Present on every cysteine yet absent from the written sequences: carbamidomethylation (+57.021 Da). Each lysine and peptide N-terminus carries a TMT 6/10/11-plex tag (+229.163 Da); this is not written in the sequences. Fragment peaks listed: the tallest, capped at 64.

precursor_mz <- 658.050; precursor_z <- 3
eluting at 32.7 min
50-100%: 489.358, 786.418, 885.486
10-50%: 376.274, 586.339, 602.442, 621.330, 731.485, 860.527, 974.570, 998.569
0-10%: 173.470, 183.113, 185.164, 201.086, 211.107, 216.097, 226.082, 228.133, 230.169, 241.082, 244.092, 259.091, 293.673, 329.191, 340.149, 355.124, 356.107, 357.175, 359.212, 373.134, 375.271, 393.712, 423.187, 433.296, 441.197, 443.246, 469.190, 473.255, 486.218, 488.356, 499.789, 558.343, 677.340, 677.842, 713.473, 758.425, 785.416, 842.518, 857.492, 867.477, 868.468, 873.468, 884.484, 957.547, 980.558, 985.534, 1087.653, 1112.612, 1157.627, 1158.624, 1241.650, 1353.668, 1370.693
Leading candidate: ENLAEVLNEEIIK
Reliability: almost certain
Elemental formula: C82[13C]8H152N18[15N]2O28
Explained intensity: 87%
Bonds covered: 11 of 12
From protein: Tyrosine--tRNA ligase (CTHT_0045260, G0S9B8)
Taxon: Chaetomium thermophilum
Residues the ladder does not order: A4-E5
Peak assignments: [(376.274, "y(1)"), (489.358, "y(2)"), (602.442, "y(3)"), (731.485, "y(4)"), (860.527, "y(5)"), (974.570, "y(6)"), (1087.653, "y(7)"), (359.212, "b(1)"), (473.255, "b(2)"), (586.339, "b(3)"), (786.418, "b(5)"), (885.486, "b(6)"), (998.569, "b(7)"), (1112.612, "b(8)"), (1241.650, "b(9)"), (1370.693, "b(10)"), (713.473, "y(4)-H2O"), (842.518, "y(5)-H2O"), (957.547, "y(6)-NH3"), (867.477, "b(6)-H2O"), (980.558, "b(7)-H2O"), (1353.668, "b(10)-NH3"), (558.343, "a(3)"), (758.425, "a(5)"), (857.492, "a(6)"), (201.086, "int(AE)"), (216.097, "int(NE-CO)"), (226.082, "int(NE-H2O)"), (228.133, "int(NL)"), (241.082, "int(EE-H2O)"), (244.092, "int(NE)"), (259.091, "int(EE)"), (355.124, "int(NEE-H2O)"), (357.175, "int(LNE)"), (373.134, "int(NEE)"), (486.218, "int(LNEE)"), (230.169, "tag ion")]

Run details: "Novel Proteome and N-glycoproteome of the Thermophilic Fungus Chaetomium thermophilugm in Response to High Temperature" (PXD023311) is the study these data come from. Material from Thermochaetoides thermophila was analysed. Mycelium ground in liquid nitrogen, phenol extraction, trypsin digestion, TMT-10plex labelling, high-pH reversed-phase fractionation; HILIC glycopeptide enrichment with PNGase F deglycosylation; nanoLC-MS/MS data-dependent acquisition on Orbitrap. enzyme=trypsin. The instrument in this experiment was Q Exactive Plus; ions were fragmented by HCD.